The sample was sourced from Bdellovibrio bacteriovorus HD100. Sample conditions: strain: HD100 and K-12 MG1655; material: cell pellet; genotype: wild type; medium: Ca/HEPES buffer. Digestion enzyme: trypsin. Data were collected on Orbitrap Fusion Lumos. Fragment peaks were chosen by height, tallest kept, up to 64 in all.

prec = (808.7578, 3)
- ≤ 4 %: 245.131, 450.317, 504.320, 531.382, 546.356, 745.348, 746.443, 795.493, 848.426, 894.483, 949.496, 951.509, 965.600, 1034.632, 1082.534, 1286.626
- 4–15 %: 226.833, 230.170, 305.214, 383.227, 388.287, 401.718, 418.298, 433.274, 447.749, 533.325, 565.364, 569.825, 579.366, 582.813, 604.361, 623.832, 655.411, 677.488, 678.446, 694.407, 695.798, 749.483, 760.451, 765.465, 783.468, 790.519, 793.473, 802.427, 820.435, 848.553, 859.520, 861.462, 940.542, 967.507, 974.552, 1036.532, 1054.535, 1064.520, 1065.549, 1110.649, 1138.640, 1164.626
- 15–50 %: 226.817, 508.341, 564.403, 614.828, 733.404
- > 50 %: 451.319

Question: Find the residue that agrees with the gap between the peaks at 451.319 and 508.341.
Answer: The gap amounts to 57.022; the matching residue is glycine (G) at residue mass 57.021.

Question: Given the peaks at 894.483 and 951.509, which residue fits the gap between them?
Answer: The interval measures 57.026 and matches glycine (G), residue mass 57.021.

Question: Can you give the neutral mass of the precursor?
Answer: (m/z − 1.00728) × 3 = 2423.252 Da.

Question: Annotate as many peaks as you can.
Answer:
cleaved tag 305.214
y1+ 451.319
y2+ 508.341
y3+ 655.411
b3+ 694.407
y5+ 783.468
b5+ 894.483
b6+ 951.509
b7+ 1065.549
b8+ 1164.626

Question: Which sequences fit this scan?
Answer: [+304.2071]-FEIAEGNVMSC[+57.0215]VGAFGK[+304.2071]
Est. probability: 0.99
Alternatives: none in contention